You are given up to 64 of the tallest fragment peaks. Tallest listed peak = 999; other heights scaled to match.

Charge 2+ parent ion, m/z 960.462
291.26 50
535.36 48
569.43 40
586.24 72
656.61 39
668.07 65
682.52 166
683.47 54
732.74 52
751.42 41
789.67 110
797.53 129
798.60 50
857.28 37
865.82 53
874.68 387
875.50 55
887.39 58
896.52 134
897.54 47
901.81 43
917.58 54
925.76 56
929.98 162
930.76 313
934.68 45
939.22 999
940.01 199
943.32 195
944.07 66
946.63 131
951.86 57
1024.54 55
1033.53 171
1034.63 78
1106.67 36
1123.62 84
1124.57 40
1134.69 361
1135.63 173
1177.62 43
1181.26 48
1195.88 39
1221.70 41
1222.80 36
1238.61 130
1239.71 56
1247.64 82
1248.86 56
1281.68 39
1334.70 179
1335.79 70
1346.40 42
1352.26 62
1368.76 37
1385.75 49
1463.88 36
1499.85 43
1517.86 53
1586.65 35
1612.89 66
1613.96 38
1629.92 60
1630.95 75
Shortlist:
* (+43.01)-EGLNESITHVDFMIGSK | 0.85
PTMs: carbamylation on the N-terminus | Calculated mass: 1918.9095 Da | Source protein: Aminopeptidase AmpS (ampS, P39762) | Order not fixed by the main ion series: G2-L3, M13-I14, G15-K17
Marked peaks: 291.26 (y3), 535.36 (y5), 682.52 (y6), 797.53 (y7), 896.52 (y8), 1033.53 (y9), 1134.69 (y10), 1247.64 (y11), 1334.70 (y12), 668.07 (y12++), 1463.88 (y13), 789.67 (y14++), 874.68 (y16++), 586.24 (b5), 887.39 (b8), 1024.54 (b9), 1123.62 (b10), 1238.61 (b11), 1385.75 (b12), 1629.92 (b14), 1106.67 (b10-NH3), 1221.70 (b11-NH3), 1368.76 (b12-NH3), 1612.89 (b14-NH3), 683.47 (y6 iso1), 798.60 (y7 iso1), 897.54 (y8 iso1), 1034.63 (y9 iso1), 1124.57 (b10 iso1), 1135.63 (y10 iso1), 1222.80 (b11-NH3 iso1), 1239.71 (b11 iso1), 1335.79 (y12 iso1), 1613.96 (b14-NH3 iso1)

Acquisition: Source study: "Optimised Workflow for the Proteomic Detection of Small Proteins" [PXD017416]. The sample material stems from Bacillus subtilis subsp. subtilis str. 168. Experimental condition: strain: 168 trp+; material: cells; extract: Lys-C digest; method: LTQ Orbitrap Elite, CID. Fragmentation type: CID. Fragment m/z values are accurate only to about 0.5.